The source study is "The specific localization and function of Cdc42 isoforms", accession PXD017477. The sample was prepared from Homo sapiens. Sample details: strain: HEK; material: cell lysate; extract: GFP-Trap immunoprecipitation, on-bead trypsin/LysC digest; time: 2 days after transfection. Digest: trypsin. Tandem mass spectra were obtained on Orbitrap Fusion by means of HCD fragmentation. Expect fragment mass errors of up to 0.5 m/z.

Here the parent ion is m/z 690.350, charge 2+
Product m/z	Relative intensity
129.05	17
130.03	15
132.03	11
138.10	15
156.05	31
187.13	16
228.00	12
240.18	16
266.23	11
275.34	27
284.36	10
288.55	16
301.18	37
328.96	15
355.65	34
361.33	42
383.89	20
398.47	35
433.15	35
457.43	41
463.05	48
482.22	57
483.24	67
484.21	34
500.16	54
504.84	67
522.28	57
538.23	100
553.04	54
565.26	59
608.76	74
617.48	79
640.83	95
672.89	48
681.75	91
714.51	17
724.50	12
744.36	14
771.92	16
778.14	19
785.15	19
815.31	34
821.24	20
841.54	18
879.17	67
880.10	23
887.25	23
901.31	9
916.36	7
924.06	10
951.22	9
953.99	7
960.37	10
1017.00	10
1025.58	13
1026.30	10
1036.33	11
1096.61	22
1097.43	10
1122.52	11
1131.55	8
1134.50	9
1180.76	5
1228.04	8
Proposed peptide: KELGHHHGEAHK - secure
Modified residues: none
Molecular formula: C59H90N22O17
Matched intensity: 21%
Cleavages seen: 4 of 11
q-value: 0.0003
Protein: Ribonucleoprotein PTB-binding 2 (RAVER2, Q9HCJ3)
Residues: 459-470
Taxon: Homo sapiens
Residues whose order the peaks leave open: K1-E2, L3-H5, H6-E9, H11-K12
Annotated peaks:
129.05: y1-H2O
240.18: b2-H2O
266.23: y2-H2O
284.36: y2
565.26: b5
617.48: b11²⁺ or y11-H2O²⁺
681.75: p-H2O²⁺
815.31: y7
821.24: b7-H2O
1025.58: b9
1096.61: b10
1097.43: b10 isotope
1122.52: y10